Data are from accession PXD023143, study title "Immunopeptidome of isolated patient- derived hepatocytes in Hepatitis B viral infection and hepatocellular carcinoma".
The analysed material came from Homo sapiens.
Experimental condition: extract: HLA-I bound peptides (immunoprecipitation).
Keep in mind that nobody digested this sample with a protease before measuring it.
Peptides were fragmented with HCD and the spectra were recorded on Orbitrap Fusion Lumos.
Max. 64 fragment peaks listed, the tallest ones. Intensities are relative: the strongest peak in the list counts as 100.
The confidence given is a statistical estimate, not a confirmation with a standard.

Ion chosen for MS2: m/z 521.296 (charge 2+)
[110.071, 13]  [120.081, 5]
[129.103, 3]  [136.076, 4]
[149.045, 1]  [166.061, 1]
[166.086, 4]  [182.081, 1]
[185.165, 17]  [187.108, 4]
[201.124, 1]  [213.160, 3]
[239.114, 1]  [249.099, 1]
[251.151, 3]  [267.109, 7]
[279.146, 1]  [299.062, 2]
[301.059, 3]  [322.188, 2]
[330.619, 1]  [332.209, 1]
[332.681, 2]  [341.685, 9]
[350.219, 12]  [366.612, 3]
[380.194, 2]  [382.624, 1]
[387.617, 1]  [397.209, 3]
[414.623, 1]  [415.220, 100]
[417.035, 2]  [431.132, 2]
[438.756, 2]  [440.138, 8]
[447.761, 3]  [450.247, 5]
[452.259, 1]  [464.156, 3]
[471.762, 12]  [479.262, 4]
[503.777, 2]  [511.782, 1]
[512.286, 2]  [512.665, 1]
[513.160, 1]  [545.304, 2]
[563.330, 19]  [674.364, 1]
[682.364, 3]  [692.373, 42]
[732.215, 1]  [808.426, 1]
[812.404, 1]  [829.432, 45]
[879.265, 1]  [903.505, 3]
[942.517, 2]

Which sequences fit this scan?
VIHEIQRF, probability 99%

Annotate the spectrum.
110.071 = imm(H) | 120.081 = imm(F) | 166.086 = y1+ | 185.165 = a2+ | 213.160 = b2+ | 239.114 = internal HE-CO | 249.099 = internal HE-H2O | 251.151 = internal IH | 267.109 = internal HE | 322.188 = y2+ | 332.209 = b3-H2O+ | 350.219 = b3+ | 380.194 = internal IHE | 415.220 = y6++ | 438.756 = b7++ | 450.247 = y3+ | 471.762 = y7++ | 479.262 = b4+ | 512.286 = parent-H2O++ | 563.330 = y4+ | 674.364 = y5-H2O+ | 692.373 = y5+ | 812.404 = y6-NH3+ | 829.432 = y6+ | 942.517 = y7+

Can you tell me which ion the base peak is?
Assignment for m/z 415.220: y6++, i.e. the last 6 residues (HEIQRF), charge 2+.